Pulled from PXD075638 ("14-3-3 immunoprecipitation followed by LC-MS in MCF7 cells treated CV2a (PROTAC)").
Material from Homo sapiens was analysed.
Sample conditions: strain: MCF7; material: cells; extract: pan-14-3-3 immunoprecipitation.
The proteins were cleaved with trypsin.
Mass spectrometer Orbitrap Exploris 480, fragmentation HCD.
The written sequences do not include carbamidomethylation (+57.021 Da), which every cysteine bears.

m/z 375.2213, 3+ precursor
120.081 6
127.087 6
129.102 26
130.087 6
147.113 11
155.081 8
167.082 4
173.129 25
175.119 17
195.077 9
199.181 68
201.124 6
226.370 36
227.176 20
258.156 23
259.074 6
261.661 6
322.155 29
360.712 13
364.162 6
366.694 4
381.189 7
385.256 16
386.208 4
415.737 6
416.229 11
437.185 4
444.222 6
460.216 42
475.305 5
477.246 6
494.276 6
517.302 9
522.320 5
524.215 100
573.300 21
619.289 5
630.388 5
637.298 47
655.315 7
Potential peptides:
1) KDHLLLEQK (90%)
Mods: none
Elemental formula: C50H86N14O15
Share of listed intensity explained: 13%
Organism: Homo sapiens
Neutral mass: 1122.642 Da
Order not shown by the fragments: K1-H3, L6-Q8
Fragment assignments: 129.102 = y(1)-H2O, 130.087 = y(1)-NH3, 147.113 = y(1), 364.162 = b(3)-NH3, 381.189 = b(3), 386.208 = y(3)-H2O, 477.246 = b(4)-NH3, 494.276 = b(4), 517.302 = y(4), 630.388 = y(5)